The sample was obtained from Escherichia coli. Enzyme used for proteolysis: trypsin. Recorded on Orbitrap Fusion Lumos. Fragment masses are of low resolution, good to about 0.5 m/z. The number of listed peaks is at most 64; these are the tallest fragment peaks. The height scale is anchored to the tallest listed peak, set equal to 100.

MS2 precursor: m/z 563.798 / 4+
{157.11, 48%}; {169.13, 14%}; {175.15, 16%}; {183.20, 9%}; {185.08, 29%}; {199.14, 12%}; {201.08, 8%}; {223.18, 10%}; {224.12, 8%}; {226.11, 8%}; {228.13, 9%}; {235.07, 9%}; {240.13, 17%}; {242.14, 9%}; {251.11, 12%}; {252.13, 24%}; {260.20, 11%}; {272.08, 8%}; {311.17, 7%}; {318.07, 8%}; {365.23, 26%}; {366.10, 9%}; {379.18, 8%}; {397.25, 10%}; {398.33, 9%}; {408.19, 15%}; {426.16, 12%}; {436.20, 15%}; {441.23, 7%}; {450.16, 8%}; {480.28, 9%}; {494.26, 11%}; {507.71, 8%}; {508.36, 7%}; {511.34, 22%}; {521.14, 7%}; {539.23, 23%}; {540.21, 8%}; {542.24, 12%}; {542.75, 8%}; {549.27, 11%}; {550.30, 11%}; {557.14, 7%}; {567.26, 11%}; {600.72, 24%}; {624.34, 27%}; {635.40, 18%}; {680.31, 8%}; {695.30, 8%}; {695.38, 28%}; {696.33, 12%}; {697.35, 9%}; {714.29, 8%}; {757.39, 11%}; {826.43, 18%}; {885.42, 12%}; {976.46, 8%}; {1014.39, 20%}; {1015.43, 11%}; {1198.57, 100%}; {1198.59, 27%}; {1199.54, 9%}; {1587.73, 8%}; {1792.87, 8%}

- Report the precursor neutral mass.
  Neutral mass = 4 × (m/z − 1.00728) = 2251.163 Da.

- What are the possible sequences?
  ALEKRPVSSDDVEMAINHIK (secure)

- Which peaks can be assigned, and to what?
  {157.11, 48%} a2; {169.13, 14%} none; {175.15, 16%} none; {183.20, 9%} none; {185.08, 29%} b2; {199.14, 12%} y3²⁺; {201.08, 8%} none; {223.18, 10%} none; {224.12, 8%} none; {226.11, 8%} none; {228.13, 9%} none; {235.07, 9%} none; {240.13, 17%} none; {242.14, 9%} y2-H2O; {251.11, 12%} none; {252.13, 24%} none; {260.20, 11%} y2; {272.08, 8%} none; {311.17, 7%} none; {318.07, 8%} none; {365.23, 26%} none; {366.10, 9%} none; {379.18, 8%} y3-H2O; {397.25, 10%} y3; {398.33, 9%} none; {408.19, 15%} none; {426.16, 12%} none; {436.20, 15%} none; {441.23, 7%} b8²⁺; {450.16, 8%} none; {480.28, 9%} none; {494.26, 11%} y4-NH3; {507.71, 8%} none; {508.36, 7%} none; {511.34, 22%} y4; {521.14, 7%} none; {539.23, 23%} none; {540.21, 8%} none; {542.24, 12%} b10²⁺; {542.75, 8%} none; {549.27, 11%} none; {550.30, 11%} none; {557.14, 7%} none; {567.26, 11%} none; {600.72, 24%} none; {624.34, 27%} y5; {635.40, 18%} none; {680.31, 8%} none; {695.30, 8%} y6 or b6; {695.38, 28%} none; {696.33, 12%} none; {697.35, 9%} none; {714.29, 8%} b13²⁺; {757.39, 11%} none; {826.43, 18%} y7; {885.42, 12%} none; {976.46, 8%} none; {1014.39, 20%} none; {1015.43, 11%} none; {1198.57, 100%} b11; {1198.59, 27%} none; {1199.54, 9%} none; {1587.73, 8%} none; {1792.87, 8%} y16-H2O

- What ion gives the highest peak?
  What appears at m/z 1198.57 is b11, namely the first 11 residues (ALEKRPVSSDD), charge 1+.

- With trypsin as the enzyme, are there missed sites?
  1 left uncut: after K4.

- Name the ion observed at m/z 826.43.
  m/z 826.43: y7, the last 7 residues (MAINHIK), charge 1+.

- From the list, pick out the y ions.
  y2, y3, y4, y5 and y7.